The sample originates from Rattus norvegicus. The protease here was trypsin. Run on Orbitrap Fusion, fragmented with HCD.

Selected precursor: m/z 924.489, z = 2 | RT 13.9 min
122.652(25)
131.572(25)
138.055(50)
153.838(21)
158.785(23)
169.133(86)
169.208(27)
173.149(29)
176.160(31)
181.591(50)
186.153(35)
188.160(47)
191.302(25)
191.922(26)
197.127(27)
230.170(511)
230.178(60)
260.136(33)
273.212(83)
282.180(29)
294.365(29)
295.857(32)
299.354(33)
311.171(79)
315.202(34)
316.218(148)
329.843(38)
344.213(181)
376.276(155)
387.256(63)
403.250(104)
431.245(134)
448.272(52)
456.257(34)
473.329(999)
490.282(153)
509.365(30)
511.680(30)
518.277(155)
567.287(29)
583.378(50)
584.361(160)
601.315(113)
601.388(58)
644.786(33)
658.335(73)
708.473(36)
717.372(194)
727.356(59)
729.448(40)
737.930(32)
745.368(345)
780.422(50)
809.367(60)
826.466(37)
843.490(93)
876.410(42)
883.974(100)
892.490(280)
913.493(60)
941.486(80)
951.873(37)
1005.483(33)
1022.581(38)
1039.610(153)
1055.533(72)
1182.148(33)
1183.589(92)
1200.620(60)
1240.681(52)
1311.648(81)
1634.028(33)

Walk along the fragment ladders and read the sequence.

The precursor at m/z 924.489 with charge 2+ has a neutral mass of 1846.963 Da.

For the y series, read from the C-terminus and start from water plus a proton (19.018):
y1 376.276: +357.258 = K(+229.16)
y2 473.329: +97.053 = P
y3 601.388: +128.059 = Q
y4 729.448: +128.060 = Q
y5 843.490: +114.042 = N
y7 1039.610: +196.120 = a gap that fits P + V (order open)
Subtracting the last y ion from MH+: 808.36 = an unassigned stretch

b series, reading in from the N-terminus, initial value a proton (1.007):
b1 344.213: +343.206 = N with the terminal +229.16
b2 431.245: +87.032 = S
b3 518.277: +87.032 = S
b 809.367: +291.090 = a gap that fits C(+57.02) + M (order open)
b 1005.483: +196.116 = a gap that fits P + V (order open)

That gives [+229.1629]-NSS[291.090 Da][196.116 Da]NQQPK[+229.1629]; these steps do not settle the rest.

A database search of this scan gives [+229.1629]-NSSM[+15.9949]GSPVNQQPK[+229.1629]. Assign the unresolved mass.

291.090 = M[+15.9949]GS (calculated 291.089)
196.116 = PV (calculated 196.121)
The peptide's calculated mass is 1846.961 Da.

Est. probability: 99%
Ion assignments: [(376.28, "y1 +K[+229.1629]"), (473.33, "y2 +P"), (601.39, "y3 +Q"), (729.45, "y4 +Q"), (843.49, "y5 +N"), (1039.61, "y7 +PV"), (344.21, "b1 +[+229.1629]-N"), (431.25, "b2 +S"), (518.28, "b3 +S"), (809.37, "b6 +M[+15.9949]GS"), (1005.48, "b8 +PV"), (583.38, "y3-H2O"), (584.36, "y3-NH3"), (826.47, "y5-NH3"), (1022.58, "y7-NH3"), (601.32, "b4-CH4SO"), (658.34, "b5-CH4SO"), (745.37, "b6-CH4SO"), (941.49, "b8-CH4SO"), (1055.53, "b9-CH4SO"), (1183.59, "b10-CH4SO"), (1311.65, "b11-CH4SO"), (316.22, "a1"), (403.25, "a2"), (490.28, "a3"), (892.49, "precursor-CH4SO++"), (169.13, "internal-PV-CO"), (197.13, "internal-PV"), (311.17, "internal-PVN"), (567.29, "internal-PVNQQ"), (230.17, "cleaved tag")]